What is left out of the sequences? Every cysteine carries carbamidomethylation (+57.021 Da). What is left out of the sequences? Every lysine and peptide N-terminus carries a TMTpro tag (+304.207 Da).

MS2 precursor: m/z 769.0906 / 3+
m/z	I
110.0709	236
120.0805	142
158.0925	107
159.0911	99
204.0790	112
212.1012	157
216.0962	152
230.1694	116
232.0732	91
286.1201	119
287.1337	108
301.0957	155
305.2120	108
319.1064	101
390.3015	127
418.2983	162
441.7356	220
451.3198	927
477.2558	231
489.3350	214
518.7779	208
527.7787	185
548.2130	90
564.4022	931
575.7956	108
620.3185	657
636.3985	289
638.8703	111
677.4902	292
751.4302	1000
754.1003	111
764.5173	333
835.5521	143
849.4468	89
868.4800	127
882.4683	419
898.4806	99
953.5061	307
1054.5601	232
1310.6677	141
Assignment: LAFDMATNAACASLLK, probability 0.99
Modified residues: only the fixed ones
Chemical formula: C89[13C]14H171N21[15N]4O29S2
Calculated mass: 2304.2467 Da
Share of listed intensity explained: 68%
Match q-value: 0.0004
Source protein: Osteoclast-stimulating factor 1 (OSTF1, Q92882)
Protein's organism: Homo sapiens
Precursor neutral mass: 2304.250 Da
Residues the ladder does not order: N8-A10
Fragment annotation: 451.3198: y1, 564.4022: y2, 677.4902: y3, 764.5173: y4, 835.5521: y5, 418.2983: b1, 489.3350: b2, 636.3985: b3, 751.4302: b4, 882.4683: b5, 953.5061: b6, 1054.5601: b7, 1310.6677: b10, 390.3015: a1, 204.0790: internal-AC-CO, 216.0962: internal-TN, 232.0732: internal-AC, 287.1337: internal-ATN, 301.0957: internal-CAS-H2O, 319.1064: internal-CAS, 120.0805: imm F, 305.2120: intact tag

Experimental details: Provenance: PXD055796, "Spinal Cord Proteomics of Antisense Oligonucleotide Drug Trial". Sample organism: Homo sapiens. Conditions of this sample: run type: fraction series; material: spinal cord tissue; extract: high-pH reversed-phase peptide fraction; fraction: 28. Digestion enzyme: trypsin. Acquired on Orbitrap Astral with HCD.